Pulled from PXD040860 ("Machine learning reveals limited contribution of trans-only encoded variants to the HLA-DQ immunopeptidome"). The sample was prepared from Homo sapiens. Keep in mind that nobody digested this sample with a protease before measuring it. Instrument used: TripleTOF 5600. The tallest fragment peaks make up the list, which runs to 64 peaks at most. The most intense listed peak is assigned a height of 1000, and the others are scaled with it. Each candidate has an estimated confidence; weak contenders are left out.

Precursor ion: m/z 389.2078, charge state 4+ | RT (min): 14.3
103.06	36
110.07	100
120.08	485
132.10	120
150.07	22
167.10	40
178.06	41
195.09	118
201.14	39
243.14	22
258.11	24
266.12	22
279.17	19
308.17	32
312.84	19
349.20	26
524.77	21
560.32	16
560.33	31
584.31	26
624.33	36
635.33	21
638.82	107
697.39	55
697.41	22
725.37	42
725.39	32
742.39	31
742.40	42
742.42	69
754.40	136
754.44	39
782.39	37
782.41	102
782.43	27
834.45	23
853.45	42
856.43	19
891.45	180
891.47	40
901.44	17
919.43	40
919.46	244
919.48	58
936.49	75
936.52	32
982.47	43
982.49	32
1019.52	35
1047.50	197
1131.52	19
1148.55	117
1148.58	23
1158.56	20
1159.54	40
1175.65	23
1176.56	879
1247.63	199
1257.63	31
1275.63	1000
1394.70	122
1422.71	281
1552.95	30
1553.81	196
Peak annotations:
  279.17 y2
  195.09 b2
  308.17 b3
  635.33 b6
  782.41 b7
  919.46 b8
  1047.50 b9
  1176.56 b10
  1275.63 b11
  1422.71 b12
  901.44 b8-H2O
  1158.56 b10-H2O
  1159.54 b10-NH3
  1257.63 b11-H2O
  167.10 a2
  891.47 a8
  1019.52 a9
  1148.58 a10
  1394.70 a12
  258.11 int QE
  266.12 int HQ
Proposed sequence: GHLNRGFHQEVFL (99%)
Modifications: none
Molecular formula: C71H104N22O18
Source protein: 45 kDa calcium-binding protein (SDF4, Q9BRK5)
Location: 71-83
Measured neutral mass: 1552.802 Da
Order taken from the database: G1-H2, N4-G6